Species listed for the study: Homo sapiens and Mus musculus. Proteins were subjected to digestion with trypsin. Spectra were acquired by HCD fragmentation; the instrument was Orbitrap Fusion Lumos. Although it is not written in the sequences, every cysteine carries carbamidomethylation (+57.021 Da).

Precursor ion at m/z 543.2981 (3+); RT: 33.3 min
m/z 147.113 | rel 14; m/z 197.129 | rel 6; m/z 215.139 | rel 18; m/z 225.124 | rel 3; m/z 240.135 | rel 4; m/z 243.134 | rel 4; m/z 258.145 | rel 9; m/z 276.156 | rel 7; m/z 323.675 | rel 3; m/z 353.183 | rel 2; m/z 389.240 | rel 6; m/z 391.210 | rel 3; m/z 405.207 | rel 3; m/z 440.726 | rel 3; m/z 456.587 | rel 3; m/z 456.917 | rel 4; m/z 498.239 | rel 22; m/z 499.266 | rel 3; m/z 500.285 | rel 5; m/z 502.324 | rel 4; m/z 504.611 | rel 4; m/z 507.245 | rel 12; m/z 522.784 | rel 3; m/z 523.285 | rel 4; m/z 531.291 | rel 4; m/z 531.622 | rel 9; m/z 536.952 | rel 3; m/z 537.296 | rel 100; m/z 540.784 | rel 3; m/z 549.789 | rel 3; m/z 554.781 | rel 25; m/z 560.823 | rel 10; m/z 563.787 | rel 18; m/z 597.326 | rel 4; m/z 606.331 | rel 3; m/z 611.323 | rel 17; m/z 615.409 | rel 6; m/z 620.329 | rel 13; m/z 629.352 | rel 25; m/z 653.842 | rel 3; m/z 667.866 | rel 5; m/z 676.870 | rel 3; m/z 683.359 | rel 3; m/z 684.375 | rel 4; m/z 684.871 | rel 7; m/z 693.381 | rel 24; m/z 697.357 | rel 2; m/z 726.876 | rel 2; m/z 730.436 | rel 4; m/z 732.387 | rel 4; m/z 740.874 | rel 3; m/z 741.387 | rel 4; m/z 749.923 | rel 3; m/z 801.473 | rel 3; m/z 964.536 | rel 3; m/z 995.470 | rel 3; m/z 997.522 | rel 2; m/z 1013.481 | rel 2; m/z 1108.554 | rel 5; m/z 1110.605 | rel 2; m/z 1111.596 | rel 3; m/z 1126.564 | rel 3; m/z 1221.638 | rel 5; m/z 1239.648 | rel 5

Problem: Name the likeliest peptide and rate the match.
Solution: ELQHRYADLLLEK
Est. probability: 99%

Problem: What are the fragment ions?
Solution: y1 at 147.113, a2 at 215.139, b2-H2O at 225.124, b2 at 243.134, y2-H2O at 258.145, y2 at 276.156, b5-H2O 2+ at 323.675, b3-H2O at 353.183, y3 at 389.240, RYA internal at 391.210, b6-H2O 2+ at 405.207, b7-H2O 2+ at 440.726, b8-H2O 2+ at 498.239, y12 3+ at 500.285, y4 at 502.324, b8 2+ at 507.245, parent-H2O 3+ at 537.296, b9-H2O 2+ at 554.781, y9 2+ at 560.823, b9 2+ at 563.787, b10-H2O 2+ at 611.323, y5 at 615.409, b10 2+ at 620.329, y10 2+ at 629.352, b11-H2O 2+ at 667.866, b11 2+ at 676.870, y11-H2O 2+ at 684.375, y11-NH3 2+ at 684.871, y11 2+ at 693.381, y6 at 730.436, b12-H2O 2+ at 732.387, b12 2+ at 741.387, y12 2+ at 749.923, y7 at 801.473, y8 at 964.536, b8-H2O at 995.470, b8 at 1013.481, b9-H2O at 1108.554, b9 at 1126.564, b10-H2O at 1221.638, b10 at 1239.648